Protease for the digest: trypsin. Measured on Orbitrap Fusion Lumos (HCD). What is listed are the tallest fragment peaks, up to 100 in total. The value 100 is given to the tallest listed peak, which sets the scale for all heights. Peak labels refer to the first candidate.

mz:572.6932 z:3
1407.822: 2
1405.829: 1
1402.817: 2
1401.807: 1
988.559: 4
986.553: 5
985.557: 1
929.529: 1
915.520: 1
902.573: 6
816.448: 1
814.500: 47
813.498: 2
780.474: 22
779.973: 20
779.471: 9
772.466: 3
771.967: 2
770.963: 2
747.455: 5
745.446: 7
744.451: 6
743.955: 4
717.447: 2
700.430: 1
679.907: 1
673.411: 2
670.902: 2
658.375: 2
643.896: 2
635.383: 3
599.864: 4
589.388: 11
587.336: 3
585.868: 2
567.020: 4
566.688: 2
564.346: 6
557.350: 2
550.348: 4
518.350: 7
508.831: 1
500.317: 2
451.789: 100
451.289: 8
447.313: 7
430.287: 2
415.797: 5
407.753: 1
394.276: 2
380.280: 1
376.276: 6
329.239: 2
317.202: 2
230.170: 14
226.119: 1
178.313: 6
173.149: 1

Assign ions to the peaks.
ion	m/z
y1	376.276
y2	447.313
y3	518.350
y4	589.388
y5	717.447
y6	814.500
y6++	407.753
y7	929.529
y8++	643.896
b1	317.202
b2	430.287
b3++	394.276
b4	902.573
b4++	451.789
b5++	500.317
b6++	564.346
b7++	599.864
b8++	635.383
b9++	670.902
parent-H2O+++	566.688
parent-NH3+++	567.020
internal PQ	226.119
tag ion	230.170

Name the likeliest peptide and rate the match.
[TMT6plex]-SIK[TMT6plex]DPQAAAK[TMT6plex] - secure, 99%

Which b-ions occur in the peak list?
b1, b2, b3, b4, b5, b6, b7, b8 and b9.

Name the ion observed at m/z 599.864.
It is b7++ at m/z 599.864: the first 7 residues (SIKDPQA), charge 2+.

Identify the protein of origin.
Probable protein phosphatase 2C 20 (PPC3-1.2, Q9SIU8), residues 247 to 256 (other genes whose proteins hold it: 3).

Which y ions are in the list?
y1, y2, y3, y4, y5, y6, y7 and y8.